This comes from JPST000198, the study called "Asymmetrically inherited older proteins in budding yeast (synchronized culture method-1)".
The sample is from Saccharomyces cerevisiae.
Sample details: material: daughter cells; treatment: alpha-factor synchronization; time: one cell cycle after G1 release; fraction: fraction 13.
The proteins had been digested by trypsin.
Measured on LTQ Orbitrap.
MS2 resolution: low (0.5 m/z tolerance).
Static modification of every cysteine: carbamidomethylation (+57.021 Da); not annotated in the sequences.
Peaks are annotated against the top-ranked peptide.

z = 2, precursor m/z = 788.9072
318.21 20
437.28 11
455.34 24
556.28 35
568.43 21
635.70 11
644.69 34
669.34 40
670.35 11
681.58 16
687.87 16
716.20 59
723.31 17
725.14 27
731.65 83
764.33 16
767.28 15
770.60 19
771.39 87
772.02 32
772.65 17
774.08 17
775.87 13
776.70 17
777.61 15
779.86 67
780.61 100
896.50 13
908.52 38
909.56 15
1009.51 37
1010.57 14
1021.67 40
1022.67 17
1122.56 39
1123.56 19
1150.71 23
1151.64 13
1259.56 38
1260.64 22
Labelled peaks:
mz,ion
731.65,y13 2+
779.86,precursor-H2O 2+
669.34,b6
1021.67,y9
1122.56,b10
908.52,y8
1259.56,b11
1009.51,b9
556.28,b5
644.69,y11 2+
455.34,y4
1150.71,y10
1260.64,b11 13C
568.43,y5
318.21,y3
1123.56,b10 13C
1022.67,y9 13C
681.58,y6
764.33,b7-H2O
687.87,y12 2+
909.56,y8 13C
1010.57,b9 13C
1151.64,y10 13C
896.50,b8
437.28,y4-H2O
670.35,b6 13C
Candidate: DSSHELLNILHGNK
Match confidence: 99%
PTMs: none; Chemical formula: C67H109N21O23; Theoretical neutral mass: 1575.8005 Da; Precursor mass error: -0.4 ppm; Backbone bonds with an ion: 10 of 13; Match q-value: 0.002; From protein: m7GpppN-mRNA hydrolase (DCP2, P53550); Species: Saccharomyces cerevisiae; Observed mass: 1575.800 Da